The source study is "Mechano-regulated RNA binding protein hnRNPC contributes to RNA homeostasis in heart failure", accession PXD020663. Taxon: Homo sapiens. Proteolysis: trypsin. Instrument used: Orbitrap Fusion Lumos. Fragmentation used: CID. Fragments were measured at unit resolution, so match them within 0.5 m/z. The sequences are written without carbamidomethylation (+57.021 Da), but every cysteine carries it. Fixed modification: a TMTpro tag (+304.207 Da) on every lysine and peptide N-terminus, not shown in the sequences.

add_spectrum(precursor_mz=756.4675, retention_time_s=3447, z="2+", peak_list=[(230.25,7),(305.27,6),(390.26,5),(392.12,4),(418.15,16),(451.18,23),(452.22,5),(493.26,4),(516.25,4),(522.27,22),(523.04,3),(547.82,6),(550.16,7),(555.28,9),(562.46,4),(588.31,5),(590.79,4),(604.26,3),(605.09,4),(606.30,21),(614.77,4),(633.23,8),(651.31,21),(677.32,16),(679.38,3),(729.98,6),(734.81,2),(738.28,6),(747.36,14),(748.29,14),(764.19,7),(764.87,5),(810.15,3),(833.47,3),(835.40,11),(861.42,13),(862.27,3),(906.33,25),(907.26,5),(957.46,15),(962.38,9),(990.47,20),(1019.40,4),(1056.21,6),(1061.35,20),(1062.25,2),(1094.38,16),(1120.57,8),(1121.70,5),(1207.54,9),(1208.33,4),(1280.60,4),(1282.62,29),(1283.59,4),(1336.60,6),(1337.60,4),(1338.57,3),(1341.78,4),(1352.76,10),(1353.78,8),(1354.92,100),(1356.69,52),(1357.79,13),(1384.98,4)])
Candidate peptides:
1) STIAALEAK, 99%
Modifications: only the fixed ones
Organism: Homo sapiens
Observed mass: 1510.920 Da
Marked peaks:
y(6) 906.33
y(1) 451.18
y(2) 522.27
b(3) 606.30
y(3) 651.31
b(7) 990.47
y(5)++ 418.15
b(4) 677.32
b(6) 861.42
y(5) 835.40
y(8) 1120.57
y(3)-H2O 633.23
b(3)-H2O 588.31
y(1) M+1 452.22
y(8) M+1 1121.70
y(6) M+1 907.26
b(2) 493.26
b(1) 392.12
y(7) 1019.40
a(6) 833.47
b(6) M+1 862.27